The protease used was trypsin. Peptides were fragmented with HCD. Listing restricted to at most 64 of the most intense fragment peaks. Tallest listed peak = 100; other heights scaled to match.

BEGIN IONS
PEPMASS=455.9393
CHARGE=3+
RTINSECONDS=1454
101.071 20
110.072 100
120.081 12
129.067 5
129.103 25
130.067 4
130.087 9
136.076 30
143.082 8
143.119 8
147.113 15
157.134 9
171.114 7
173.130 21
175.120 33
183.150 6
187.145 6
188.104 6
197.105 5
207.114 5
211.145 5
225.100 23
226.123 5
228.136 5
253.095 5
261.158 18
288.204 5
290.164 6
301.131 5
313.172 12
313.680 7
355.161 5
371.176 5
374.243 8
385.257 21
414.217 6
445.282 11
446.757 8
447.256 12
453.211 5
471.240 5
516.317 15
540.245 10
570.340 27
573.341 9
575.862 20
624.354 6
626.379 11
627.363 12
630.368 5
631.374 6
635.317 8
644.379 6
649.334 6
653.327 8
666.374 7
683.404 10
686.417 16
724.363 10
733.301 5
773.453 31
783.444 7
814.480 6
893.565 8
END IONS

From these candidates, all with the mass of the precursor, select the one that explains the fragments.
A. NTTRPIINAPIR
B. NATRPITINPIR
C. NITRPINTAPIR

Option A: NTTRPIINAPIR.

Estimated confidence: almost certain, 99%
Peak labels: 175.120 [y1 +R], 288.204 [y2 +I], 385.257 [y3 +P], 570.340 [y5 +NA], 893.565 [y8 +PII], 575.862 [y10^2+ +TR], 626.379 [y11^2+ +T], 446.757 [b8-18^2+], 188.104 [a2], 683.404 [prec^2+]
Another precursor seems to contribute: SLDHSIAQAAINK/3 at m/z 456.58, with 147.113 [y1], 261.158 [y2], 374.243 [y3], 445.282 [y4], 453.211 [b4], 516.317 [y5], 540.245 [b5], 644.379 [y6], 653.327 [b6], 724.363 [b7]